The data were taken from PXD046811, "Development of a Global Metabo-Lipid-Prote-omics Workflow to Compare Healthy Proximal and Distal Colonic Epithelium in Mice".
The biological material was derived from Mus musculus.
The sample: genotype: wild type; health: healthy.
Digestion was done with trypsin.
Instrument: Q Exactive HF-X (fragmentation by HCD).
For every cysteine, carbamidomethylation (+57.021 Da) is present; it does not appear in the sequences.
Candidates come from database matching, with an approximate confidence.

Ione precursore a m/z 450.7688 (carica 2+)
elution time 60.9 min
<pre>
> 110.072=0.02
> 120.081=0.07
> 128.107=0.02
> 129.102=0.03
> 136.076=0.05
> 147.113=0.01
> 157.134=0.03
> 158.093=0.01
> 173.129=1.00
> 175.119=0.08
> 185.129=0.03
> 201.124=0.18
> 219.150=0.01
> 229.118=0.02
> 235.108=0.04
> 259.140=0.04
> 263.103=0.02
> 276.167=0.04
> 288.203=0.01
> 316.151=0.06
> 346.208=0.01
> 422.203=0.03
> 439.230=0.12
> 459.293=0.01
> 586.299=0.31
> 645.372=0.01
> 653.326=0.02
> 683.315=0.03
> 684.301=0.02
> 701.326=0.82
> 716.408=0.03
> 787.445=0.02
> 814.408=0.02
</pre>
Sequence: IAAWLAQK
Confidence: very likely, 90%
Elemental formula: C43H69N11O10
Calculated monoisotopic mass: 899.5229 Da
Precursor mass error: +0.2 ppm
Explained intensity: 6%
Bonds covered: 6 of 7
Source protein: Cathepsin F (Ctsf, Q9R013)
Residues: 368-375
Neutral mass: 899.523 Da
Residues the ladder does not order: A6-Q7
Matched peaks:
| m/z | ion |
|---|---|
| 129.102 | y1-H2O |
| 147.113 | y1 |
| 157.134 | a2 |
| 185.129 | b2 |
| 346.208 | y3 |
| 459.293 | y4 |
| 645.372 | y5 |
| 716.408 | y6 |
| 787.445 | y7 |